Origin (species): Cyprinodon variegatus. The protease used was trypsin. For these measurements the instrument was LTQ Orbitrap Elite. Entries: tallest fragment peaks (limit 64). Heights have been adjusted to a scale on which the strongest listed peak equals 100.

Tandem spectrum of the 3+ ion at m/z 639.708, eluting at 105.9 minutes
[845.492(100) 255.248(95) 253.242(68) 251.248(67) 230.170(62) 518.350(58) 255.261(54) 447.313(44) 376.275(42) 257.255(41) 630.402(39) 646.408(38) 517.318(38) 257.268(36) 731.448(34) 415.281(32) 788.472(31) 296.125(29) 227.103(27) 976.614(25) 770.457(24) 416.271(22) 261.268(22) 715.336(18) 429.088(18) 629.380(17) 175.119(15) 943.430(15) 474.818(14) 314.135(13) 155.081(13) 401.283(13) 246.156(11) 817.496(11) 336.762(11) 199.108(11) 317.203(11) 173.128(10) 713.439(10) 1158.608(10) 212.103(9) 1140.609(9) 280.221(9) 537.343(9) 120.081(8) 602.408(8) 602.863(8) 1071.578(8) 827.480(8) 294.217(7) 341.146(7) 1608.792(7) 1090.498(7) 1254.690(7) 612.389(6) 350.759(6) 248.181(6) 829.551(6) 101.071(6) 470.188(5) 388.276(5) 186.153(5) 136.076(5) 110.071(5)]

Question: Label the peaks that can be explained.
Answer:
376.275  y_1+ +K[TMT6plex]
447.313  y_2+ +A
518.350  y_3+ +A
646.408  y_4+ +Q
317.203  b_1+ +[TMT6plex]-S
416.271  b_2+ +V
517.318  b_3+ +T
630.402  b_4+ +L
731.448  b_5+ +T
788.472  b_6+ +G
845.492  b_7+ +G
1071.578  b_9+ +PE
629.380  y_4-NH3+
612.389  b_4-H2O+
713.439  b_5-H2O+
770.457  b_6-H2O+
827.480  b_7-H2O+
1140.609  b_10-H2O+
388.276  a_2+
602.408  a_4+
817.496  a_7+
212.103  int(GGP)
296.125  int(PES-H2O)
314.135  int(PES)
341.146  int(GGPE)
101.071  immonium Q
230.170  cleaved tag

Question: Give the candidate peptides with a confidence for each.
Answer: [TMT6plex]-SVTLTGGPESIQAAK[TMT6plex]
Probability correct: 99%
Probable co-eluting peptide: [TMT6plex]-K[TMT6plex]IEFPMPNEEAR/3 at m/z 640.35, with y_1+ 175.119, y_2+ 246.156, y_6+ 715.336, b_3+ 829.551, y_8+ 943.430, y_9+ 1090.498